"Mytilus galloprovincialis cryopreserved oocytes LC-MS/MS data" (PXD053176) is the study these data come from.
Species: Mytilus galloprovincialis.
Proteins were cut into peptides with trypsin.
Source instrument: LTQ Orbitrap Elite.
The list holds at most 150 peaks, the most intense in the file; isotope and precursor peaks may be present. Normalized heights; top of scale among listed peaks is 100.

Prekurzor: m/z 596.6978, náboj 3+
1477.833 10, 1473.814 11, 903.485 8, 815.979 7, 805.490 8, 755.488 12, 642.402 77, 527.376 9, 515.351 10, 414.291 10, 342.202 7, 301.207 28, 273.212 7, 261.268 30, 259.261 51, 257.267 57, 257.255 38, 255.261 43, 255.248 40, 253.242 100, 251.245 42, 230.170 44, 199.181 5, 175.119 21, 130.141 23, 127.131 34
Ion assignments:
127.13: tag reporter
130.14: tag reporter
175.12: y1
230.17: tag ion
273.21: a1
301.21: b1
342.20: int ILD
414.29: b2
515.35: y2-NH3
527.38: b3
642.40: b4
755.49: b5
805.49: y4
903.49: y5-NH3
Ranked matches:
* [+229.1629]-AILDLIDC[+57.0215]IK[+229.1629]R - very high
Formula: C74[13C]8H144N18[15N]2O21S | Theoretical neutral mass: 1787.0745 Da | Precursor error: -1.6 ppm | Explained intensity: 41% | From protein: Plastin-3 (MGAL_10B016256, A0A8B6C763) | Location: 543-553 | Precursor neutral mass: 1787.072 Da | Residues the ladder does not order: I6-D7, C8-K10